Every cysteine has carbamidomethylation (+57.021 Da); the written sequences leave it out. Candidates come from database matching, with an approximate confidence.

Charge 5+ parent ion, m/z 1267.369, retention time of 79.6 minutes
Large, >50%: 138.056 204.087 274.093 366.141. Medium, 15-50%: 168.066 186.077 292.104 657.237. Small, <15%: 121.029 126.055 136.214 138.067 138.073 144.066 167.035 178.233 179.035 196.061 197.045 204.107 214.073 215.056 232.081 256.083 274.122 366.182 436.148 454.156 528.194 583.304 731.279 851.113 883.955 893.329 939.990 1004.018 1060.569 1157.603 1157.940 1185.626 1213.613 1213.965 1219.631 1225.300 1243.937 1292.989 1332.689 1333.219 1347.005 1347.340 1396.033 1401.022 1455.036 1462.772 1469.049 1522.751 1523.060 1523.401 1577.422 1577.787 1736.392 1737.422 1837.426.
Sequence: not identified
Precursor neutral mass: 6331.809 Da

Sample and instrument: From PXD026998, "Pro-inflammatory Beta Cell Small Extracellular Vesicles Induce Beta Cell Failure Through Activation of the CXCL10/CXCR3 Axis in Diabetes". Sample species: Mus musculus. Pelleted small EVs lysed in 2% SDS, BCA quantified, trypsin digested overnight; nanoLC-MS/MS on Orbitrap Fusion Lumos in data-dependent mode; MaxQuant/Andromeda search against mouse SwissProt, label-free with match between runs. The sample: strain: MIN6; material: small extracellular vesicles from beta cells; treatment: pro-inflammatory cytokines. Proteins were proteolysed with trypsin. These are HCD spectra acquired on Orbitrap Fusion Lumos.